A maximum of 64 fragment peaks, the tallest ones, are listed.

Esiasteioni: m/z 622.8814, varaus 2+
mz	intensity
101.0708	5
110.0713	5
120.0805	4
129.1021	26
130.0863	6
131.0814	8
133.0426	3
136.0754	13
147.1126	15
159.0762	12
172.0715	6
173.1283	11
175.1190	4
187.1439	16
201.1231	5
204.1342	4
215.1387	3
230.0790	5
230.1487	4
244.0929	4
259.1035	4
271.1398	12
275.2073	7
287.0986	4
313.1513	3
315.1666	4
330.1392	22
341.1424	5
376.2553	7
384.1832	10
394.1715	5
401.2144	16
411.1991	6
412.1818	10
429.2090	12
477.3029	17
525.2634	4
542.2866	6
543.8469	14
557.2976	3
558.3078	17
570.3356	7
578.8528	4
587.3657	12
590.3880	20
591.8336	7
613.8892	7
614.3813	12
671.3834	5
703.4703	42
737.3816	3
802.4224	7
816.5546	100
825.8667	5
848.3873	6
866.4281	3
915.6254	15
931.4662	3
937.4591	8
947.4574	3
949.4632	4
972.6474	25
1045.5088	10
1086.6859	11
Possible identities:
#1 ASNGVIIITTKK (75%)
#2 ASNGVILITTKK (20%)
The sequence fits with Ile and with Leu.
Observed mass: 1243.748 Da
Matched peaks, taking the likeliest candidate:
y(1)-H2O: 129.1021
y(1)-NH3: 130.0863
a(2): 131.0814
y(1): 147.1126
b(2): 159.0762
int. NG: 172.0715
int. IT-CO: 187.1439
int. IT: 215.1387
int. TK: 230.1487
int. SNG: 259.1035
int. NGV: 271.1398
y(2): 275.2073
b(4): 330.1392
y(3): 376.2553
a(5): 401.2144
b(5)-H2O: 411.1991
b(5)-NH3: 412.1818
b(5): 429.2090
y(4): 477.3029
b(6)-NH3: 525.2634
y(10)(2+): 543.8469
y(11)-NH3(2+): 578.8528
y(11)(2+): 587.3657
y(5): 590.3880
y(6): 703.4703
y(7): 816.5546
y(8): 915.6254
y(9): 972.6474
y(10): 1086.6859

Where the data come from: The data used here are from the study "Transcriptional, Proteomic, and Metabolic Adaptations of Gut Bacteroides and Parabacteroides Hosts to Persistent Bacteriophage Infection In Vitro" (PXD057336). Protease for the digest: trypsin. Spectra from Orbitrap Exploris 480, fragmentation method HCD.